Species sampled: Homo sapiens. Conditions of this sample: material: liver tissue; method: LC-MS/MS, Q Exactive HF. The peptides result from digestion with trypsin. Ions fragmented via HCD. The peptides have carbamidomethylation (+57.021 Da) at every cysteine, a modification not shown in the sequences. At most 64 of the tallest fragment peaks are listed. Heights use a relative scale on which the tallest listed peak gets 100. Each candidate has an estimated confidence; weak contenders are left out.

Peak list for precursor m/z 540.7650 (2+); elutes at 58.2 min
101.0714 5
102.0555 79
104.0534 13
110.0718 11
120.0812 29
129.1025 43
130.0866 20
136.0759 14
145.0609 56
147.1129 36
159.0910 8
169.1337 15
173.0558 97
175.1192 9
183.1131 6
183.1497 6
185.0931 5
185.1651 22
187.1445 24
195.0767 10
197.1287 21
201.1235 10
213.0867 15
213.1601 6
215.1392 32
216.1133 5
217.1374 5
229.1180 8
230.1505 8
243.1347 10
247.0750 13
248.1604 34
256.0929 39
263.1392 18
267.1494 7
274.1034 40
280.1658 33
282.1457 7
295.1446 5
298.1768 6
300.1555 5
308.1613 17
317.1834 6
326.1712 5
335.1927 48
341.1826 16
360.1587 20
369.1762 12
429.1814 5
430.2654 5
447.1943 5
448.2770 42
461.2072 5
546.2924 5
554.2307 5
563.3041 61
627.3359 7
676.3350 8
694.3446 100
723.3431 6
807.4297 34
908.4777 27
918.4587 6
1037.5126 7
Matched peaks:
- y1, 147.1129
- y2, 248.1604
- y3, 335.1927
- y4, 448.2770
- y5, 563.3041
- y6, 694.3446
- y7, 807.4297
- y8, 908.4777
- b1, 173.0558
- b2, 274.1034
- y1-H2O, 129.1025
- y1-NH3, 130.0866
- y2-H2O, 230.1505
- y3-H2O, 317.1834
- y4-H2O, 430.2654
- y6-H2O, 676.3350
- b2-H2O, 256.0929
- b3-H2O, 369.1762
- a1, 145.0609
- internal LS-H2O, 183.1131
- internal TL-CO, 187.1445
- internal TL-H2O, 197.1287
- internal LS, 201.1235
- internal TL, 215.1392
- internal DL, 229.1180
- internal MD, 247.0750
- internal LMD, 360.1587
- internal MDLS, 447.1943
- internal TLMD, 461.2072
- Imm-E, 102.0555
- Imm-M, 104.0534
Rank 1: [+43.0058]-ETLMDLSTK [99%]
Mass error: -1.3 ppm; Backbone bonds with an ion: 8 of 8; Protein match: Carbamoyl-phosphate synthase [ammonia], mitochondrial (CPS1, P31327); Order not shown by the fragments: none